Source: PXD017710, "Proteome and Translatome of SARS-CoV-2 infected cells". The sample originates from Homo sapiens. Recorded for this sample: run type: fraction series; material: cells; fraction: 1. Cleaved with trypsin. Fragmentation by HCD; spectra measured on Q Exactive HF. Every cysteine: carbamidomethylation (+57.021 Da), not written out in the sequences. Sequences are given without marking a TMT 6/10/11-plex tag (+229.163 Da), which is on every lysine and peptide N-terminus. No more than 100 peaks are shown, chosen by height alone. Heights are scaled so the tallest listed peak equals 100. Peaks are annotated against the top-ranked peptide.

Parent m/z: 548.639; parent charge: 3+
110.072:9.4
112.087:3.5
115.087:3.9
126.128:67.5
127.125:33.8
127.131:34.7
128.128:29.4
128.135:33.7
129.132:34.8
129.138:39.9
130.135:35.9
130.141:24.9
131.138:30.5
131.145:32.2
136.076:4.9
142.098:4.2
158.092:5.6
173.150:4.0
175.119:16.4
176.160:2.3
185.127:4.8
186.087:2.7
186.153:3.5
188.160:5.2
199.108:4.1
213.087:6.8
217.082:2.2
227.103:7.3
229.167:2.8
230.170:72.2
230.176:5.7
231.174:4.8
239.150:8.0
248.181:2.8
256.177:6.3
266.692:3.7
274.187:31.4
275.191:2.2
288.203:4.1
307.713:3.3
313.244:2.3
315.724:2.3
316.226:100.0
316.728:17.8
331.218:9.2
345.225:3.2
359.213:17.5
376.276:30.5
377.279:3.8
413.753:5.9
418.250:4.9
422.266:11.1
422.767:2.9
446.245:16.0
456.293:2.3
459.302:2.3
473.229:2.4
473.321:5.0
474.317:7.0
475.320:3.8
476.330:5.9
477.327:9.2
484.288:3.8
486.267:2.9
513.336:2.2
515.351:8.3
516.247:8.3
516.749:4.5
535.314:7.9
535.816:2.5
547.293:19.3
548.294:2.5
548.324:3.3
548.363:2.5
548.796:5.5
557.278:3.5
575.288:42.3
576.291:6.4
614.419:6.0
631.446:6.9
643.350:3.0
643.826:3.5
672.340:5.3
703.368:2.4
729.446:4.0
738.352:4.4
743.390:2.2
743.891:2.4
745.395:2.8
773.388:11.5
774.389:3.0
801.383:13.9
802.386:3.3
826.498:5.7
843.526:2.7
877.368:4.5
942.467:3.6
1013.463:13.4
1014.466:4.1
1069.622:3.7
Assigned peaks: 376.276 [y1 +K] | 266.692 [y2++ +R] | 631.446 [y3 +V] | 316.226 [y3++] | 843.526 [y5 +PD] | 422.266 [y5++] | 1069.622 [y7 +PE] | 535.314 [y7++] | 643.350 [y9++ +SE] | 359.213 [b1 +E] | 446.245 [b2 +S] | 575.288 [b3 +E] | 672.340 [b4 +P] | 801.383 [b5 +E] | 1013.463 [b7 +PD] | 515.351 [y2-NH3] | 614.419 [y3-NH3] | 307.713 [y3-NH3++] | 729.446 [y4-NH3] | 826.498 [y5-NH3] | 413.753 [y5-NH3++] | 557.278 [b3-H2O] | 331.218 [a1] | 418.250 [a2] | 773.388 [a5] | 199.108 [EP-CO internal] | 213.087 [PD internal] | 217.082 [SE internal] | 227.103 [EP internal] | 256.177 [VR internal] | 112.087 [imm(R-NH3)] | 230.170 [tag ion] | 126.128 [tag reporter] | 127.125 [tag reporter] | 127.131 [tag reporter] | 128.128 [tag reporter] | 128.135 [tag reporter] | 129.132 [tag reporter] | 129.138 [tag reporter] | 130.135 [tag reporter] | 130.141 [tag reporter] | 131.138 [tag reporter] | 131.145 [tag reporter] | 231.174 [tag ion isotope] | 316.728 [y3++ isotope] | 377.279 [y1 isotope] | 422.767 [y5++ isotope] | 535.816 [y7++ isotope] | 576.291 [b3 isotope] | 774.389 [a5 isotope] | 802.386 [b5 isotope] | 1014.466 [b7 isotope]
Proposed sequence: ESEPEPDVRK
How sure: 0.99
Modified residues: only the fixed ones | Backbone bonds with an ion: 8 of 9 | Protein: A-kinase anchor protein 10, mitochondrial (AKAP10, O43572) | Residues whose order the peaks leave open: P6-D7